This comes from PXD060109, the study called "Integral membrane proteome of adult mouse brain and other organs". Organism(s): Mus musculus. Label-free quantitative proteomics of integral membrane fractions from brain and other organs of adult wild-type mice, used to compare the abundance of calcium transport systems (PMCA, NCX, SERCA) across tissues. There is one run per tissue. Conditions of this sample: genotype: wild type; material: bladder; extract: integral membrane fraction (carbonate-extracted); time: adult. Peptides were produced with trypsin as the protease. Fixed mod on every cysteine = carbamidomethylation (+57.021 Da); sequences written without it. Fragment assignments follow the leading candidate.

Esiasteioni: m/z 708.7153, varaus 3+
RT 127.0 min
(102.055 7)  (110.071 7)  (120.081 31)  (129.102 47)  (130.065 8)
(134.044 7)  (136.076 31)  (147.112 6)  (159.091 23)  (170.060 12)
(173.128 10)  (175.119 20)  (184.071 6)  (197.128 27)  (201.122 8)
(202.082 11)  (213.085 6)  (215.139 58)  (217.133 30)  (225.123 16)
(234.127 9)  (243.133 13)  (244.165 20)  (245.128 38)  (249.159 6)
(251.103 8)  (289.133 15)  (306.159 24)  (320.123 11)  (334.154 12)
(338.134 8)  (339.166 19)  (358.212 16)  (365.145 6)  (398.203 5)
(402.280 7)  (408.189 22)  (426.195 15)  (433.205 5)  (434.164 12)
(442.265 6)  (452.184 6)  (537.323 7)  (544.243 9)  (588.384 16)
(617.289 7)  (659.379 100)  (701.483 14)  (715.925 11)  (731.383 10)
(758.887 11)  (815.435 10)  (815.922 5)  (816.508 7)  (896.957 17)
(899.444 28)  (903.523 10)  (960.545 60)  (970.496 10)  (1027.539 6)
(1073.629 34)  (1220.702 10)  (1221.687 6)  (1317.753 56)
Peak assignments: 175.119 is y1 +R; 402.280 is y3 +VK; 588.384 is y5 +SV; 816.508 is y7 +DI; 903.523 is y8 +S; 960.545 is y9 +G; 1073.629 is y10 +L; 537.323 is y10++; 1220.702 is y11 +F; 1317.753 is y12 +P; 659.379 is y12++; 715.925 is y13++ +I; 243.133 is b2 +EL; 225.123 is b2-H2O; 339.166 is b3-H2O; 426.195 is b4-H2O; 102.055 is a1; 215.139 is a2; 173.128 is internal SI-CO; 184.071 is internal NS-H2O; 201.122 is internal SI; 202.082 is internal NS; 217.133 is internal PF-CO; 245.128 is internal PF; 251.103 is internal SY; 320.123 is internal SYS-H2O; 338.134 is internal SYS; 358.212 is internal IPF; 365.145 is internal NSY; 617.289 is internal PFLGSD; 120.081 is immonium F; 136.076 is immonium Y
Peptide matches:
1. ELNSYSIPFLGSDISVVKR (99%)
Mods: none
Chemical formula: C96H154N24O30
Monoisotopic mass: 2123.1263 Da
Precursor error: -1.0 ppm
Intensity explained: 62%
Taxon: Mus musculus